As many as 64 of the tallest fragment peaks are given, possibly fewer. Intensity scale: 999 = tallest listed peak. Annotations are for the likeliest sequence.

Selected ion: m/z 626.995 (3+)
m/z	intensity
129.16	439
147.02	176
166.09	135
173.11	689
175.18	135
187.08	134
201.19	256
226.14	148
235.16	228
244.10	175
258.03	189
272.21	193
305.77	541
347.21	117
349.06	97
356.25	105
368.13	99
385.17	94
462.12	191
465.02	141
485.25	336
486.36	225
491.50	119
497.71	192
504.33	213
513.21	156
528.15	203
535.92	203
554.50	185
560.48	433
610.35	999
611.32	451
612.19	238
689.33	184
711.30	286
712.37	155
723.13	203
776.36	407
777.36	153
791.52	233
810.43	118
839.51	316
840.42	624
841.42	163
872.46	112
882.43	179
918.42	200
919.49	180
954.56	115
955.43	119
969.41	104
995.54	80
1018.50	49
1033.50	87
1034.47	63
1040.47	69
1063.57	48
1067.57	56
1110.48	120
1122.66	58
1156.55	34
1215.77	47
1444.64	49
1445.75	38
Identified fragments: 173.11: a2; 175.18: y1; 201.19: b2; 272.21: y2; 305.77: y5++; 356.25: y6++; 385.17: y3; 513.21: y4; 528.15: y13+++; 560.48: y14+++; 610.35: y5; 611.32: y5 iso1; 711.30: y6; 712.37: y6 iso1; 723.13: y12++; 791.52: y13++; 839.51: y7; 840.42: y14++; 954.56: y8; 1040.47: b9; 1067.57: y9; 1444.64: y12; 1445.75: y12 iso1
Assignment: SLPHDDFIDKTPQLPR - secure
Formula: C84H131N23O26
Backbone bonds with an ion: 12 of 15
Taxon: Xenopus laevis
Precursor neutral mass: 1877.963 Da
Order not shown by the fragments: S1-L2, D5-F7

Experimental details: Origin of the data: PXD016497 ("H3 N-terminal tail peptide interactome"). Taxon: Xenopus laevis. Conditions of this sample: material: egg extract; extract: biotinylated H3.3 N-terminal tail peptide pull-down, streptavidin beads. Peptides were generated by digestion with trypsin. Fragmentation: HCD; instrument: Orbitrap Fusion. The fragment scans are low resolution (about ±0.5 m/z).